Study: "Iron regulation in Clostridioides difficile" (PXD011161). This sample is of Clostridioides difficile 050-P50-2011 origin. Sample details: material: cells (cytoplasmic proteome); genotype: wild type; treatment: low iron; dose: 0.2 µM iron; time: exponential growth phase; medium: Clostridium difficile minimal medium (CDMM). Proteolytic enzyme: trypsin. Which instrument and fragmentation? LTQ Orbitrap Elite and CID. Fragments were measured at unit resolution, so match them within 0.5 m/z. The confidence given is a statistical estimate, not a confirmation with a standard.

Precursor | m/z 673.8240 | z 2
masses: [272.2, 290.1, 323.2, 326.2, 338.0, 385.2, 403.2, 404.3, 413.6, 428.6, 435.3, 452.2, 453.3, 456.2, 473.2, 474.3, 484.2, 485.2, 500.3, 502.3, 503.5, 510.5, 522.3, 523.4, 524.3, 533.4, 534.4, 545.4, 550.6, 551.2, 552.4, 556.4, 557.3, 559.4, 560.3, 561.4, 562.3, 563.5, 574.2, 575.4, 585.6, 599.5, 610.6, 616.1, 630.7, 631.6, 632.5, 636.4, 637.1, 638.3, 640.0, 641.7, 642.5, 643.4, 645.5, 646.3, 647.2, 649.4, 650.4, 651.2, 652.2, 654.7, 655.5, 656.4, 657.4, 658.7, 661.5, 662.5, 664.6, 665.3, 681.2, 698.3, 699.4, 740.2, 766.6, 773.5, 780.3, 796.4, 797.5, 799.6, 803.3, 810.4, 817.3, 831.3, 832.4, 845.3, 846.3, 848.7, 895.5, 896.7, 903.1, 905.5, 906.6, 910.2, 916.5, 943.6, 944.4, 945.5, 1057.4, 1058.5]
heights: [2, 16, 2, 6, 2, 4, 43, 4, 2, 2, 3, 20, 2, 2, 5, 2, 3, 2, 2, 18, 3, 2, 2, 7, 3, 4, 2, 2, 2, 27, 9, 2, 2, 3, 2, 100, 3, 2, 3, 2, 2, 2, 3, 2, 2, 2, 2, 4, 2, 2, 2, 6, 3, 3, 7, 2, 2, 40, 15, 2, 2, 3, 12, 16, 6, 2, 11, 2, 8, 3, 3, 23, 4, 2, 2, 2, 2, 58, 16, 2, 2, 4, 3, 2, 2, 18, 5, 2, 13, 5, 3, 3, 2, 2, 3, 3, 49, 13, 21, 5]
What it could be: {"[Gln->pyro-Glu]-QNPEVM[Oxidation]FVIDR": "very strong, 99%"}
Intensity explained: 71%
Observed mass: 1345.633 Da
Residues the ladder does not order: Q1-N2, P3-E4, D10-R11
Fragment matches:
290.1 → y2
403.2 → y3
502.3 → y4
649.4 → y5
796.4 → y6
895.5 → y7
561.4 → y9++
452.2 → b4
551.2 → b5
698.3 → b6
845.3 → b7
944.4 → b8
1057.4 → b9
385.2 → y3-H2O
681.2 → b6-NH3
817.3 → a7
664.6 → precursor-H2O++
404.3 → y3 isotope
453.3 → b4 isotope
503.5 → y4 isotope
552.4 → b5 isotope
650.4 → y5 isotope
699.4 → b6 isotope
797.5 → y6 isotope
846.3 → b7 isotope
896.7 → y7 isotope
945.5 → b8 isotope
1058.5 → b9 isotope